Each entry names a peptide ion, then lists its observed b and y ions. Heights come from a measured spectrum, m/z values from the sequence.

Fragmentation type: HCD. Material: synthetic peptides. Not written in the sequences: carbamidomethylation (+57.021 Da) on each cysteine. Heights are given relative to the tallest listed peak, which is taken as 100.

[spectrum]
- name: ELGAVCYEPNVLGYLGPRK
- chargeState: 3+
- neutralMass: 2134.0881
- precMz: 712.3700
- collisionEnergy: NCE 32
1505.811 : 9 [y13]
1342.748 : 19 [y12]
1213.705 : 100 [y11]
1116.652 : 9 [y10]
1002.609 : 9 [y9]
946.988 : 13 [y17²⁺]
903.541 : 48 [y8]
882.959 : 16 [y15²⁺]
833.424 : 50 [y14²⁺]
790.457 : 85 [y7]
753.409 : 20 [y13²⁺]
733.436 : 16 [y6]
671.878 : 16 [y12²⁺]
607.356 : 82 [y11²⁺]
570.372 : 21 [y5]
470.261 : 6 [b5]
457.288 : 37 [y4]
400.267 : 9 [y3]
395.732 : 5 [y7²⁺]
371.193 : 17 [b4]
300.155 : 22 [b3]
243.134 : 8 [b2]
147.113 : 20 [y1]

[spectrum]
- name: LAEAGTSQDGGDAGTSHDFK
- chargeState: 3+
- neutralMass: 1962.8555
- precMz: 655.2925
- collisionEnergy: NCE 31
1421.593 : 4 [y14]
1334.561 : 3 [y13]
1206.502 : 25 [y12]
1091.475 : 29 [y11]
1034.454 : 10 [y10]
977.432 : 9 [y9]
925.893 : 27 [y19²⁺]
890.374 : 38 [y18²⁺]
873.395 : 9 [b9]
862.405 : 30 [y8]
825.853 : 61 [y17²⁺]
791.368 : 39 [y7]
790.335 : 61 [y16²⁺]
761.824 : 16 [y15²⁺]
734.347 : 9 [y6]
711.300 : 42 [y14²⁺]
667.784 : 13 [y13²⁺]
633.299 : 18 [y5]
603.755 : 13 [y12²⁺]
543.277 : 5 [b6]
442.230 : 2 [b5]
431.706 : 9 [y8²⁺]
409.208 : 14 [y3]
396.188 : 3 [y7²⁺]
385.208 : 13 [b4]
317.153 : 3 [y5²⁺]
314.171 : 37 [b3]
294.181 : 47 [y2]
185.128 : 100 [b2]
147.113 : 12 [y1]

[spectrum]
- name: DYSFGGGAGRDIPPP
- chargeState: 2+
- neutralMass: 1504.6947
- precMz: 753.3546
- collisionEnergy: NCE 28
1293.586 : 6 [b13]
1196.533 : 73 [b12]
1083.449 : 24 [b11]
993.511 : 10 [y11]
936.490 : 5 [y10]
647.297 : 7 [b13²⁺]
366.130 : 4 [b3]
310.176 : 100 [y3]
279.098 : 5 [b2]
213.123 : 31 [y2]
116.071 : 11 [y1]

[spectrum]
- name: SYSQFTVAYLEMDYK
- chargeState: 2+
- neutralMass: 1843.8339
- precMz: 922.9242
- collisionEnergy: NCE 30
1594.746 : 8 [y13]
1379.655 : 41 [y11]
1232.587 : 72 [y10]
1131.539 : 42 [y9]
1032.471 : 100 [y8]
961.434 : 52 [y7]
884.415 : 3 [b8]
813.378 : 2 [b7]
798.370 : 32 [y6]
714.309 : 3 [b6]
685.286 : 35 [y5]
613.262 : 11 [b5]
556.244 : 30 [y4]
466.193 : 12 [b4]
425.203 : 20 [y3]
338.135 : 12 [b3]
310.176 : 28 [y2]
251.103 : 52 [b2]
147.113 : 10 [y1]